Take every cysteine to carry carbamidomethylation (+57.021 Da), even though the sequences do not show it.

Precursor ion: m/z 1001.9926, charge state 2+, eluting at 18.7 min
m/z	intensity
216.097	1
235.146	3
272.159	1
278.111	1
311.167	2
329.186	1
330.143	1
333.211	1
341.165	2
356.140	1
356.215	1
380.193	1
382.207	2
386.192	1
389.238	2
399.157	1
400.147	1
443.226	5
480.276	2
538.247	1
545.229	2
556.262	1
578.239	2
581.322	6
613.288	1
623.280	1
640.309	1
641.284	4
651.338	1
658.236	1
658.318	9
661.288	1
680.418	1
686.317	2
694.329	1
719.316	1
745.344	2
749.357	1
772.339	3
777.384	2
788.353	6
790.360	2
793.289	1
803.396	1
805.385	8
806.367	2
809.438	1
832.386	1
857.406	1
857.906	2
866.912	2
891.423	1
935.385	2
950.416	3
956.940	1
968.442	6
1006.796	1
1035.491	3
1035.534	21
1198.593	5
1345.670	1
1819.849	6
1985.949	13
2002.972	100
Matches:
  ALSGNSQFYPEEVTFVSK (prob. 0.99)
Calculated mass: 2001.9684 Da; Bonds covered: 10 of 17; Precursor neutral mass: 2001.971 Da; Order taken from the database: A1-S3, S6-Q7, P10-E11, E12-V13, V16-K18
Peak labels: y_3 (333.211), y_4 (480.276), y_5 (581.322), y_7 (809.438), y_9 (1035.534), y_10 (1198.593), y_11 (1345.670), b_3 (272.159), b_4 (329.186), b_5 (443.226), b_7 (658.318), b_8 (805.385), b_9 (968.442), y_15-H2O^2 (857.406), y_15-NH3^2 (857.906), b_4-H2O (311.167), b_7-H2O (640.309), b_7-NH3 (641.284), b_8-NH3 (788.353), a_8 (777.384), precursor (2002.972), internal-NSQ (330.143), internal-PEEVT (556.262)

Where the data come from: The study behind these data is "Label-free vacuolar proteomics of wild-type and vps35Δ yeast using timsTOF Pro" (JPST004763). The sample is from Saccharomyces cerevisiae. The protease here was trypsin. Acquisition instrument: timsTOF Pro.